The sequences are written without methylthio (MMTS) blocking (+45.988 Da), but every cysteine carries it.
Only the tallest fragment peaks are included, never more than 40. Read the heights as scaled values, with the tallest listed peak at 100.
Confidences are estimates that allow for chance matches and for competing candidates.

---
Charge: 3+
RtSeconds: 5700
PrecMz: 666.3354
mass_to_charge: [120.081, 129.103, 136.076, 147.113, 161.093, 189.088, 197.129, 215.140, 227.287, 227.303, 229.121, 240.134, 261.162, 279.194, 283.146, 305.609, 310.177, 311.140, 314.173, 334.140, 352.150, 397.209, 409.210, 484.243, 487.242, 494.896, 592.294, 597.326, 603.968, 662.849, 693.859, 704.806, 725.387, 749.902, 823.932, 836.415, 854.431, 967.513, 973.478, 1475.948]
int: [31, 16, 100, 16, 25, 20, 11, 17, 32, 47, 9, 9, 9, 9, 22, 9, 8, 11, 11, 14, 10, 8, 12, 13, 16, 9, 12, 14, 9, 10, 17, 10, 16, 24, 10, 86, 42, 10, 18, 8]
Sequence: TSYFLAEVIHPFSAASEK (high)
Calculated mass: 1995.9942 Da
Intensity explained: 58%
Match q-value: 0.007
From protein: SH3 domain-containing protein 3 (SH3P3, Q8L7W0)
Protein positions: 281-298
Fragment annotation:
immonium F	120.081
y1-H2O	129.103
immonium Y	136.076
y1	147.113
a2	161.093
b2	189.088
internal EV	229.121
internal FL	261.162
internal YF-CO	283.146
internal YF	311.140
internal LAE	314.173
b3-H2O	334.140
b3	352.150
y9 2+	487.242
y6	592.294
y14 2+	749.902
y8	836.415
y9	973.478

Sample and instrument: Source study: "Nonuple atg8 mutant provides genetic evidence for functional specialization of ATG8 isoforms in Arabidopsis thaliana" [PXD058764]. The specimen is from Arabidopsis thaliana. Experimental condition: strain: Col-0; material: seedlings, 7-day-old; extract: streptavidin pull-down of biotinylated proteins, on-bead trypsin digest. The peptides result from digestion with trypsin. Spectra from Orbitrap Exploris 480, fragmentation method HCD.